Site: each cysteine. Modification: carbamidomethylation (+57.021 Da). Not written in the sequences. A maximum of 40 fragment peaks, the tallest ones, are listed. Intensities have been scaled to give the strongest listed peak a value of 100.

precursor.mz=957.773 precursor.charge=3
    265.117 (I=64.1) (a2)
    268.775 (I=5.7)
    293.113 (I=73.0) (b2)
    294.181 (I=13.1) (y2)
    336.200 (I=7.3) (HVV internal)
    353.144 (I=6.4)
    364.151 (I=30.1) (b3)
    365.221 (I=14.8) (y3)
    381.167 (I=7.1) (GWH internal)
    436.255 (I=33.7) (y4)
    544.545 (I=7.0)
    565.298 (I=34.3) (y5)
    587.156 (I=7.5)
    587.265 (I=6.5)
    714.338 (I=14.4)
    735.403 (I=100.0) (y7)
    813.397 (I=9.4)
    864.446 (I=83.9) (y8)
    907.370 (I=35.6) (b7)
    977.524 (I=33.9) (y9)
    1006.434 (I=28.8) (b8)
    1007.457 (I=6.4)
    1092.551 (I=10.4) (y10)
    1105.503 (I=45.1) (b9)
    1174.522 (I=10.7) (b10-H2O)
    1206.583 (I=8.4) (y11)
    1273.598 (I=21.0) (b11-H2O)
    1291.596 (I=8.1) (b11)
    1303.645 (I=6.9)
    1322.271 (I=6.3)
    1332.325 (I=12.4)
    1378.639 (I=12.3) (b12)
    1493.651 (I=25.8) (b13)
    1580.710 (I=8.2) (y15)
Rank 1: YEAYGWHVVSVSDGDNDLEGIEAAFK [0.99]
Calculated mass: 2870.3035 Da; Matched intensity: 89%; Bond coverage: 17 of 25; From protein: Transketolase (BJF96_g2608, A0A2J8FS45); Residues: 208-233; Taxon: Verticillium dahliae; Neutral mass: 2870.297 Da; Residues whose order the peaks leave open: Y1-E2, Y4-H7, S10-V11, G14-D15, G20-I21, F25-K26

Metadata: The origin of the sample is Verticillium dahliae JR2. The study characterises the four velvet proteins of the plant-pathogenic fungus Verticillium dahliae (Vel1, Vel2, Vel3, Vos1) in development, secondary metabolism and tomato infection. For the proteomics part, GFP-tagged velvet proteins were affinity-purified from vegetative mycelium with GFP-Trap beads and compared with free GFP and wild-type controls to find interaction partners. Sample details: strain: JR2; material: mycelium; medium: potato dextrose medium; time: 72 h growth; extract: GFP-Trap affinity pull-down. Proteins were proteolysed with trypsin. The instrument used was Q Exactive HF. Processing: isotope clusters collapsed and converted to charge 1; other peaks left as measured.